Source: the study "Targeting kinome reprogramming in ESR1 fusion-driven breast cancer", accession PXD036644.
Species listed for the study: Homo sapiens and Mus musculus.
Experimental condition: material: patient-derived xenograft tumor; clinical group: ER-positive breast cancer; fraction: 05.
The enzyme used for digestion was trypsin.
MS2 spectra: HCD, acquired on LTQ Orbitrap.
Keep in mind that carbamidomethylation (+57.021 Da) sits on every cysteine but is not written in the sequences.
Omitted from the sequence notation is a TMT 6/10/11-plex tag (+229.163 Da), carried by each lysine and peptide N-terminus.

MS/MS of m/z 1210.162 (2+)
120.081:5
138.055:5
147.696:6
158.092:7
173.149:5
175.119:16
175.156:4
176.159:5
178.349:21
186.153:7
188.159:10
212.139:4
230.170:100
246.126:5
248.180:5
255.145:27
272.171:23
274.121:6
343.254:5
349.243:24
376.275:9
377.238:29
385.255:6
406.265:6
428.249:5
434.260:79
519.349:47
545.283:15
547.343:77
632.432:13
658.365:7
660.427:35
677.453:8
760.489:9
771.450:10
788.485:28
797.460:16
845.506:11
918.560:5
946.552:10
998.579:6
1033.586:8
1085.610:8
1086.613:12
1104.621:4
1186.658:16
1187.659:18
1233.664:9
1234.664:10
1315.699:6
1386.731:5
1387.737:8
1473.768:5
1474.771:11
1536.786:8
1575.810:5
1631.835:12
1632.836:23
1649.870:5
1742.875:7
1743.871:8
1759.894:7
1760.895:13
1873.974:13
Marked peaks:
230.170 cleaved tag
434.260 b2
547.343 b3
519.349 a3
660.427 b4
377.238 b1
788.485 b5
255.145 y2-NH3
349.243 a1
272.171 y2
1632.836 y16 isotope
1187.659 y11 isotope
175.119 y1
1186.658 y11
545.283 y4
632.432 a4
1760.895 y17 isotope
1631.835 y16
1086.613 b9-H2O
845.506 b6
946.552 b7
1234.664 b10 isotope
771.450 y6
760.489 a5
1233.664 b10
1743.871 y17-NH3 isotope
1033.586 b8
1085.610 y10
1387.737 y13 isotope
158.092 y1-NH3
1759.894 y17
658.365 y5
1742.875 y17-NH3
998.579 y9
1315.699 y12
385.255 y3
406.265 a2
274.121 IC internal
1386.731 y13
120.081 F immonium
1473.768 y14
918.560 a7
246.126 IC-CO internal
1104.621 b9
Best hit: FGLLQGTSAETSGGLLICLPR
Confidence in the match: confident, 99%
Formula: C104[13C]4H180N27[15N]O32S
Theoretical neutral mass: 2418.3144 Da
Matched intensity: 83%
Bond coverage: 18 of 20
Observed mass: 2418.309 Da
Order not shown by the fragments: G13-L15